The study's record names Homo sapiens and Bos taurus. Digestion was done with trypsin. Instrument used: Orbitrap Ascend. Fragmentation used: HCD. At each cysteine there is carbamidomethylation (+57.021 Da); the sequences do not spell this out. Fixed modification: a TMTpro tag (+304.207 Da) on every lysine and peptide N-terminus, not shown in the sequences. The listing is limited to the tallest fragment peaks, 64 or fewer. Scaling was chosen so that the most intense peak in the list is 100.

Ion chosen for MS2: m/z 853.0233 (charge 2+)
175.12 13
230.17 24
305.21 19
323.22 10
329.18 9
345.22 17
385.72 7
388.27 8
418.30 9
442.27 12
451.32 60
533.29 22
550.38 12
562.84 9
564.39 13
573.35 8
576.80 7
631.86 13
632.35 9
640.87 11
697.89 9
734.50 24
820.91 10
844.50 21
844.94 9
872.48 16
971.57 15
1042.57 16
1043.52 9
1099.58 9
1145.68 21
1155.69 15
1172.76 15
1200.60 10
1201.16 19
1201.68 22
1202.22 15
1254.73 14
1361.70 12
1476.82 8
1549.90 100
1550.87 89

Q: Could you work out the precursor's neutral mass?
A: Applying (m/z − 1.00728) × 2 yields 1704.032 Da.

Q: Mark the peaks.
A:
m/z 451.32: y1+ +K
m/z 550.38: y2+ +V
m/z 734.50: y4+ +AL
m/z 1172.76: y8+
m/z 533.29: b3+ +GGN
m/z 872.48: b6+ +PEL
m/z 1042.57: b8+ +VA
m/z 1254.73: b10+ +LV
m/z 844.50: precursor-NH3++

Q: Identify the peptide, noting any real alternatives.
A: GGNPELVALVK (99%)

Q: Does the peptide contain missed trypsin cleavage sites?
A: None were missed.

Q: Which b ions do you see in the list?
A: b3, b6, b8 and b10.